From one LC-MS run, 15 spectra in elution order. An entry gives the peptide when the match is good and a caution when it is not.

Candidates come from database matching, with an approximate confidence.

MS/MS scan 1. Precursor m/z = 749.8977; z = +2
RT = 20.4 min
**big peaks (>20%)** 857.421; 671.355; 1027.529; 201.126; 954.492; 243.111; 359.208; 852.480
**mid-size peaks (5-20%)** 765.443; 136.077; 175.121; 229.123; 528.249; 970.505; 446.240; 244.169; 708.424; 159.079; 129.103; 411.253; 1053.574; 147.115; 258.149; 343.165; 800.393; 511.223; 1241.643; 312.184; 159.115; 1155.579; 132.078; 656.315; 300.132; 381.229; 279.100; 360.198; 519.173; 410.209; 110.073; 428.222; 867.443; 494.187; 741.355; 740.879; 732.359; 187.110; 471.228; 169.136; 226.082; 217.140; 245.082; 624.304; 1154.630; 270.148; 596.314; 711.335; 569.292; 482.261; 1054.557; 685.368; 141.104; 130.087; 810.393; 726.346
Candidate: SAVSTVSMQNIHPK (prob. 99%)
Modified residues: none | Backbone bonds with an ion: 7 of 13 | Protein match: Sodium/hydrogen exchanger 1 (SLC9A1, P19634) | Order taken from the database: S1-A2, S4-T5, S7-I11
Peak annotations: immonium H (110.073), y1-H2O+ (129.103), y1-NH3+ (130.087), y1+ (147.115), b2+ (159.079), y2+ (244.169), b3+ (258.149), y3+ (381.229), b5-H2O+ (428.222), y10-NH3++ (569.292), y8+ (954.492), y9+ (1053.574), y11+ (1241.643)

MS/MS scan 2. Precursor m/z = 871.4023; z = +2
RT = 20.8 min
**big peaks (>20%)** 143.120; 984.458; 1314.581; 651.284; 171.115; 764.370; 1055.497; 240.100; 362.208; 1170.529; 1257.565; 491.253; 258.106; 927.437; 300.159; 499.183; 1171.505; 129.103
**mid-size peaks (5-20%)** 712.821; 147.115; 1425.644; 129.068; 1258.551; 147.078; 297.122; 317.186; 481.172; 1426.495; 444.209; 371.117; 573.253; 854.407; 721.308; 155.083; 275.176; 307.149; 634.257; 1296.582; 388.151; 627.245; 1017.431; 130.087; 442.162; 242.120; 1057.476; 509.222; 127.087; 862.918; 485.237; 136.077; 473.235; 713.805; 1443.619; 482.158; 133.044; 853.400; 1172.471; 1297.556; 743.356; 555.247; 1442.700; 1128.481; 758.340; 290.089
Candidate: GIEQGSDAGYLC[Carbamidomethyl]ESQK (prob. 99%)
Modified residues: carbamidomethylation on C12 | Backbone bonds with an ion: 14 of 15 | Protein match: Trifunctional enzyme subunit alpha, mitochondrial (HADHA, P40939) | Order taken from the database: G1-I2
Peak annotations: int. AG (129.068), y1-H2O+ (129.103), y1-NH3+ (130.087), immonium C(cam) (133.044), immonium Y (136.077), a2+ (143.120), y1+ (147.115), b2+ (171.115), y2+ (275.176), b3+ (300.159), y3+ (362.208), int. QGSD (388.151), b5+ (485.237), y4+ (491.253), b6-NH3+ (555.247), y5-NH3+ (634.257), y5+ (651.284), y13-H2O++ (712.821), b8+ (758.340), y6+ (764.370), y7+ (927.437), y8+ (984.458), y9+ (1055.497), y10+ (1170.529), y11+ (1257.565), y12-NH3+ (1297.556), y12+ (1314.581)

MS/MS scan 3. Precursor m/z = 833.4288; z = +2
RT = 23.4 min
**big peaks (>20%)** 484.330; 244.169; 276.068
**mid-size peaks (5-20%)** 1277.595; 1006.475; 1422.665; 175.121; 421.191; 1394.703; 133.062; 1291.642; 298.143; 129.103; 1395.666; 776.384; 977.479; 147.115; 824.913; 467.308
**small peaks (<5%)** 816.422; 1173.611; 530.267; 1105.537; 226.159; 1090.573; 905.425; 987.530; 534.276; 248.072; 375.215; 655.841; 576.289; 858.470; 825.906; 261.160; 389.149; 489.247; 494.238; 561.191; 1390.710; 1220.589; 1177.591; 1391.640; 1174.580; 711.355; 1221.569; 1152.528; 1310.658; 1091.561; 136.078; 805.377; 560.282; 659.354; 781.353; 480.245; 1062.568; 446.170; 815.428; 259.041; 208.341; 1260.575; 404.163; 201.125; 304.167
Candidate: IRDEQYTALSNMPK (prob. 99%)
Modified residues: none | Backbone bonds with an ion: 7 of 13 | Protein match: Leucyl-cystinyl aminopeptidase (LNPEP, Q9UIQ6) | Order taken from the database: I1-Y6, T7-A8
Peak annotations: y1-H2O+ (129.103), immonium Y (136.078), y1+ (147.115), y2-H2O+ (226.159), y2+ (244.169), y3+ (375.215), b8-H2O++ (480.245), y4+ (489.247), y5+ (576.289), b6+ (805.377), precursor-NH3++ (824.913), b8+ (977.479), a9+ (1062.568), b9+ (1090.573), b10+ (1177.591), b11+ (1291.642), b12+ (1422.665)

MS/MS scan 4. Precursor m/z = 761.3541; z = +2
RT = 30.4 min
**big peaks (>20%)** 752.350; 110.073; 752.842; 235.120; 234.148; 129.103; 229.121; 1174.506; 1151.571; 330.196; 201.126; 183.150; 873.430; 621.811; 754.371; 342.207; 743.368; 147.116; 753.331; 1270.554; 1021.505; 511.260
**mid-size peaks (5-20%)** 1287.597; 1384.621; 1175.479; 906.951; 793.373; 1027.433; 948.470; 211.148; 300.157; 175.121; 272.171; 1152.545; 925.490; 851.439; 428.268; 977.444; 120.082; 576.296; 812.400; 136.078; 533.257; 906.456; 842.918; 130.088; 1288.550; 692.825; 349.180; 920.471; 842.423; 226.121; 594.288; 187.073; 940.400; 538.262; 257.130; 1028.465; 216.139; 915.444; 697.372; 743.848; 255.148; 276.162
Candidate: HPIFSWC[Carbamidomethyl]GSTDSK (prob. 99%)
Modified residues: carbamidomethylation on C7 | Backbone bonds with an ion: 9 of 12 | Protein match: Protein O-glucosyltransferase 2 (POGLUT2, Q6UW63) | Order taken from the database: W6-C7, G8-T10
Peak annotations: immonium H (110.073), immonium F (120.082), y1-H2O+ (129.103), y1-NH3+ (130.088), y1+ (147.116), y2-H2O+ (216.139), y2+ (234.148), b2+ (235.120), b3-H2O+ (330.196), y3+ (349.180), y6+ (594.288), y12++ (692.825), precursor-H2O++ (752.350), precursor-NH3++ (752.842), y8+ (940.400), y9+ (1027.433), y10+ (1174.506), b11-H2O+ (1270.554), y11+ (1287.597), b11+ (1288.550), y12+ (1384.621)

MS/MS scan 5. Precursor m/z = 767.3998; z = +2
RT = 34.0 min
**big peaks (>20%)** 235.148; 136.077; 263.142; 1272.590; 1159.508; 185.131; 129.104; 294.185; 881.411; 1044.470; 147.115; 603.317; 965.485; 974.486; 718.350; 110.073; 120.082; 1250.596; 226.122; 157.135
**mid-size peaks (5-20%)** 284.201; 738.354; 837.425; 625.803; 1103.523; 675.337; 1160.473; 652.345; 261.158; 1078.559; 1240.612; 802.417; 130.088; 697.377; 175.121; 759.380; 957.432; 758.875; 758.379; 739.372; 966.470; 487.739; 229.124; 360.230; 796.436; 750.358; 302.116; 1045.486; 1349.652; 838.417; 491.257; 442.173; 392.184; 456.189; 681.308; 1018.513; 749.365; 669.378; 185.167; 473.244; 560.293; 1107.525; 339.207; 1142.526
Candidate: ALVFEHVNNTDFK (prob. 99%)
Modified residues: none | Backbone bonds with an ion: 8 of 12 | Order taken from the database: A1-L2, N8-D11
Peak annotations: immonium H (110.073), immonium F (120.082), y1-H2O+ (129.104), y1-NH3+ (130.088), y1+ (147.115), a2+ (157.135), b2+ (185.131), b3+ (284.201), y2+ (294.185), int. LVF (360.230), y3-NH3+ (392.184), y8++ (487.739), y10++ (625.803), a6+ (669.378), y11++ (675.337), b6+ (697.377), y6+ (738.354), b7+ (796.436), y7+ (837.425), y8+ (974.486), y9+ (1103.523), b11+ (1240.612), y10+ (1250.596), y11+ (1349.652)

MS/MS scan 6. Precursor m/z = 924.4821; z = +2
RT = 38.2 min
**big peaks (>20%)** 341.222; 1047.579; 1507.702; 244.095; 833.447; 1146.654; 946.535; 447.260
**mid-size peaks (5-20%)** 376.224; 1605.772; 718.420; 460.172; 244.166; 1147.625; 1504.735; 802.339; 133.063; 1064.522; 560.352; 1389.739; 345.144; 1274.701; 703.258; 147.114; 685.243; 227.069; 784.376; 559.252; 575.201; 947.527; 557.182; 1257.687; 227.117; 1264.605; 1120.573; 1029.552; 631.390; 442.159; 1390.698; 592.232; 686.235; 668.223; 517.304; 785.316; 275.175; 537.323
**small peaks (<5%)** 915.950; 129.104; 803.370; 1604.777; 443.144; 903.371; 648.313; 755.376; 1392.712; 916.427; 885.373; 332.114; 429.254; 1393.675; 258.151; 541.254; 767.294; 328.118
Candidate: SRPPVPEWDISQDPPK (prob. 25%)
Peak annotations: y1-H2O+ (129.104), y1+ (147.114), b2-NH3+ (227.117), y2+ (244.166), y3+ (341.222), b5+ (537.323), precursor-NH3++ (915.950), b9+ (1064.522), b12+ (1392.712), y12-NH3+ (1393.675), b13+ (1507.702), b14+ (1604.777)

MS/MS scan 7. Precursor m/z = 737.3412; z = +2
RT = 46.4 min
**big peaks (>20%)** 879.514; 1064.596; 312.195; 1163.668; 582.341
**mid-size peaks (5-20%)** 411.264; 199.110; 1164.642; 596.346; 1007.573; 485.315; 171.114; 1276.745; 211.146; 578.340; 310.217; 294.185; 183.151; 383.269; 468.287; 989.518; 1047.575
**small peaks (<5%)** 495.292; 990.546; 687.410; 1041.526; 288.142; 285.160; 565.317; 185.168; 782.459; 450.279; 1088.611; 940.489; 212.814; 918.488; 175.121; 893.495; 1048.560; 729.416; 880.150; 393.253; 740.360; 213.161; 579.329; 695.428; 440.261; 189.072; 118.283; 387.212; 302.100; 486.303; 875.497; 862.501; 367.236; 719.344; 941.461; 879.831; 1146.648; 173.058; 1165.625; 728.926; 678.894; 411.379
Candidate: GDEMTSLSEYVSR (prob. 45%)
Peak annotations: b2+ (173.058), y1+ (175.121), b3+ (302.100), y6+ (740.360), y8+ (940.489), y9+ (1041.526)

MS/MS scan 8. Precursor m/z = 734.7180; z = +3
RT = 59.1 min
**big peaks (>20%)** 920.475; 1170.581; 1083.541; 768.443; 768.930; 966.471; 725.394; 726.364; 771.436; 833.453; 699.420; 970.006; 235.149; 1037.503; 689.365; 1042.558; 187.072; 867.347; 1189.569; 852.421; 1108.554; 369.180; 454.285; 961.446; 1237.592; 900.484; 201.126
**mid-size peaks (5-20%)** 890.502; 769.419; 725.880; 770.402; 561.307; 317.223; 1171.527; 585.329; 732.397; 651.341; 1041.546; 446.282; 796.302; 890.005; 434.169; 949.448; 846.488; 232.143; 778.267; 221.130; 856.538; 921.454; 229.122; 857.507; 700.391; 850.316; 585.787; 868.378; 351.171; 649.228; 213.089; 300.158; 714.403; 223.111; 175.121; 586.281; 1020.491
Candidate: GPHVDVSGPDIDIEGPEGKLK[Carbamyl] (prob. 40%)
Peak annotations: b12-H2O++ (586.281), y6+ (714.403), y7+ (771.436), y8+ (900.484), b10+ (961.446), b12-H2O+ (1171.527), b12+ (1189.569)

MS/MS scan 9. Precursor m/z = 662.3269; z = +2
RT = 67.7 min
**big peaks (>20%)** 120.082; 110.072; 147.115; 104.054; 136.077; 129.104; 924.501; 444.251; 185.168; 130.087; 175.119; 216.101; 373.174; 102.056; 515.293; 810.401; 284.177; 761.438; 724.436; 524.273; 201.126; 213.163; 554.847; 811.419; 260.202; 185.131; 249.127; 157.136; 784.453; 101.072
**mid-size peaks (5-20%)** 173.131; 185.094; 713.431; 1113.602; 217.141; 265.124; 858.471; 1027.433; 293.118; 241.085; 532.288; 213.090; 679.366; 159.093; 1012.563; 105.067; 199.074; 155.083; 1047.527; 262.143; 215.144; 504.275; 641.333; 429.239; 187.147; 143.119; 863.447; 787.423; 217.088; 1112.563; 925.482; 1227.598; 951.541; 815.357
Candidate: PDGGWGLHIEDK (prob. 70%)
Peak annotations: immonium E (102.056), immonium H (110.072), y1-H2O+ (129.104), y1-NH3+ (130.087), y1+ (147.115), immonium W (159.093), a2+ (185.094), b2+ (213.090), y2+ (262.143), y3-H2O+ (373.174), y4+ (504.275), y5+ (641.333)

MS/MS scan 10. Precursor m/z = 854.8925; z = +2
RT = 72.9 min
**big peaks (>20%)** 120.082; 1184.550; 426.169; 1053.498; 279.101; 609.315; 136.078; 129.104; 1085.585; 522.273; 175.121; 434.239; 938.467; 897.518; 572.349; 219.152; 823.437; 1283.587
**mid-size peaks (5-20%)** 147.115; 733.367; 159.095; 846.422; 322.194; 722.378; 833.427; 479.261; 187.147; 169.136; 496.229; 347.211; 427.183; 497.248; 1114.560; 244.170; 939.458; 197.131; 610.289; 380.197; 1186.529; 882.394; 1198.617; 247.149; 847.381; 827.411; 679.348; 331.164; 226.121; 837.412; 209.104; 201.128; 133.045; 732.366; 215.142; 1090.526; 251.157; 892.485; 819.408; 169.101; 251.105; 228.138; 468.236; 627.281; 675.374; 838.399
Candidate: YDFVMDDTISPYSR (prob. 99%)
Modified residues: none | Backbone bonds with an ion: 10 of 13 | Protein match: Sphingolipid delta(4)-desaturase DES1 (DEGS1, O15121) | Order taken from the database: Y1-D2, P11-S13
Peak annotations: immonium F (120.082), immonium Y (136.078), y1+ (175.121), a2+ (251.105), b2+ (279.101), b3+ (426.169), y4+ (522.273), y5+ (609.315), y6+ (722.378), y7+ (823.437), y8+ (938.467), y9+ (1053.498), y10+ (1184.550), y11+ (1283.587)

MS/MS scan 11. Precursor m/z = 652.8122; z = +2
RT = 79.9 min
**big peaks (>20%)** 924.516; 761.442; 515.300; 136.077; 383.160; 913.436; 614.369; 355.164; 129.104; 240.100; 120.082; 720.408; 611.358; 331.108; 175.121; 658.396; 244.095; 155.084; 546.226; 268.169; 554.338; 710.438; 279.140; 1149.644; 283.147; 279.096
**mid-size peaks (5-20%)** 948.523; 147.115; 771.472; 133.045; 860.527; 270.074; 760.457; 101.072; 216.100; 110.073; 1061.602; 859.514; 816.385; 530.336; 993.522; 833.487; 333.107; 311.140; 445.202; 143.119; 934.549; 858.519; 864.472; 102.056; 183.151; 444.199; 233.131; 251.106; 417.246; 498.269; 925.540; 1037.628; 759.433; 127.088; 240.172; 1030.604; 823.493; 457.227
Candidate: YDIPYMFEAR (prob. 50%)
Peak annotations: immonium E (102.056), immonium F (120.082), immonium Y (136.077), y1+ (175.121), a2+ (251.106), b2+ (279.096), y6+ (816.385), y7+ (913.436)

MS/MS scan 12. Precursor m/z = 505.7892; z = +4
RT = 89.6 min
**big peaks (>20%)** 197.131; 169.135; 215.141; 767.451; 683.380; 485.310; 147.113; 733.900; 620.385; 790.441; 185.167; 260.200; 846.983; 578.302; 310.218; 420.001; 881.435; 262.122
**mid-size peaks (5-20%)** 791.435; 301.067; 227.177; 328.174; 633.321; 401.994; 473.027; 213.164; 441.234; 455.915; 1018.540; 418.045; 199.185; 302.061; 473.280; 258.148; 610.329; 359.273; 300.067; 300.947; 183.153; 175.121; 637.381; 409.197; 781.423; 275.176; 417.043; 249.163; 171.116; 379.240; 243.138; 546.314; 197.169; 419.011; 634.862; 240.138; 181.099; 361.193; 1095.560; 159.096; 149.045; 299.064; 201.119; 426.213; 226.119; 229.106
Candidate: MPVILTPLHFDRDPLQK (prob. 99%)
Modified residues: none | Backbone bonds with an ion: 11 of 16 | Protein match: GMP synthase [glutamine-hydrolyzing] (GMPS, P49915) | Order taken from the database: P7-L8, F10-D13, P14-L15
Peak annotations: y1+ (147.113), b2+ (229.106), y2-NH3+ (258.148), y2+ (275.176), int. PVI (310.218), b3+ (328.174), y11+++ (455.915), y16++++ (473.027), y16++++ 13C (473.280), y4+ (485.310), y9++ (578.302), b6-H2O+ (637.381), y11++ (683.380), y12++ (733.900), y13-H2O++ (781.423), y13++ (790.441), y14++ (846.983), y8+ (1018.540)

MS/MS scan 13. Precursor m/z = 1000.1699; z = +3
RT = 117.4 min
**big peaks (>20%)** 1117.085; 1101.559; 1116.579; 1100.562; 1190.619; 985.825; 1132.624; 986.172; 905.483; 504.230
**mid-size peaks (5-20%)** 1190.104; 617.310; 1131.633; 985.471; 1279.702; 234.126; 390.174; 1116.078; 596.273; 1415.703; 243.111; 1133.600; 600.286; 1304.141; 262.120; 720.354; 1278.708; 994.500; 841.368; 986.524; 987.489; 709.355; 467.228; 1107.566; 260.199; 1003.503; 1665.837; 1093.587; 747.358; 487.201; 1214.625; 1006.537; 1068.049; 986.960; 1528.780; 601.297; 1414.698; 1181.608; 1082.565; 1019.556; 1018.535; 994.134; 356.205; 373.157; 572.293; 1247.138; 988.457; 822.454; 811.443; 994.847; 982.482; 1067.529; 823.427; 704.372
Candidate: DSLALQSGQLSDTSQTC[Carbamidomethyl]RVNGIKMEMK picked at isotope +1 (prob. 30%) or FIEAGQYNSHLYGTSVQSVREVAEQGK picked at isotope +1 (prob. 10%)
Another sequence also explains some of the peaks.
Peak annotations for the first candidate: y3-NH3+ (390.174), y8-NH3++ (467.228), precursor-NH3+++ (994.134), b11-H2O+ (1082.565), b11+ (1100.562), b11+ 13C (1101.559)

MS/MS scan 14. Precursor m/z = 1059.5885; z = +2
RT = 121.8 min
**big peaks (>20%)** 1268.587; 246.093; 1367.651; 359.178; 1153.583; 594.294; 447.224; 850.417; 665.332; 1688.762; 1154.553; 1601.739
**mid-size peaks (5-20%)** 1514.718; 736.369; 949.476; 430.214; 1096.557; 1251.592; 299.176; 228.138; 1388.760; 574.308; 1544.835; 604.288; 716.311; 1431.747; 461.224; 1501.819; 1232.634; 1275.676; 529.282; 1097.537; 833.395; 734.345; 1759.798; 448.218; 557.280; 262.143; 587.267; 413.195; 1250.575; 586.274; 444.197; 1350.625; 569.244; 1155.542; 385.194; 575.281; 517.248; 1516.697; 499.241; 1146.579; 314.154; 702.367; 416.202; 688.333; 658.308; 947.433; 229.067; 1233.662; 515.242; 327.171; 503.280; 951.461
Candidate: FGANAILGVSLAVC[Carbamidomethyl]KAGAVEK[Carbamyl] (prob. 35%)
Peak annotations: y10-H2O++ (529.282), b6-NH3+ (557.280), b6+ (574.308), y12+ (1275.676), y14+ (1431.747), b15+ (1501.819), y15+ (1544.835)

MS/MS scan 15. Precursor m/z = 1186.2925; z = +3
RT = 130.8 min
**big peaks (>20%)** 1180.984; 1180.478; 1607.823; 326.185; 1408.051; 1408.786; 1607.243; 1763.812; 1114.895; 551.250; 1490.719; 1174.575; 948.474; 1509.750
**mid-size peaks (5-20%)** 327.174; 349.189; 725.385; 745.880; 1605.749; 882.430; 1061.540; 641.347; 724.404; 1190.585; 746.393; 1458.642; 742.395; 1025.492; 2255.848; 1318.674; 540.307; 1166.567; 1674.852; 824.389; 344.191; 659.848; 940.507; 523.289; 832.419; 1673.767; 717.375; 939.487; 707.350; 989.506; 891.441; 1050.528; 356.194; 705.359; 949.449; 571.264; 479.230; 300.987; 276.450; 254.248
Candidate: QSKPVTTPEEIAQVATISAN[Deamidated]GDKEIGNIISDAMK (prob. 85%)
Modified residues: deamidation on N20 | Backbone bonds with an ion: 17 of 33 | Protein match: 60 kDa heat shock protein, mitochondrial (HSPD1, P10809) | Order taken from the database: Q1-K3, P4-V5, P8-A12, V14-A15, T16-I17, S18-A19, N27-I29, S30-D31, A32-K34
Peak annotations: b3-H2O+ (326.185), b3+ (344.191), y3+ (349.189), b5-NH3+ (523.289), b5+ (540.307), y5+ (551.250), b12++ (641.347), y12++ (659.848), b13++ (705.359), y13++ (717.375), b7-H2O+ (724.404), b7-NH3+ (725.385), b7+ (742.395), y14++ (745.880), b14-NH3++ (746.393), b16-NH3++ (832.419), y17++ (882.430), y8+ (891.441), y9+ (948.474), y19++ (989.506), y10+ (1061.540), y11+ (1190.585), y12+ (1318.674), y14+ (1490.719), y15+ (1605.749), y17+ (1763.812)

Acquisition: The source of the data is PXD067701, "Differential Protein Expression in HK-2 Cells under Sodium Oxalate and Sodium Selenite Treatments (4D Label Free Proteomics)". Sample organism: Homo sapiens. Experimental condition: strain: HK-2; material: cells. Cleavage enzyme: trypsin. The peptide ions were fragmented by HCD; the mass spectrometer was Q Exactive.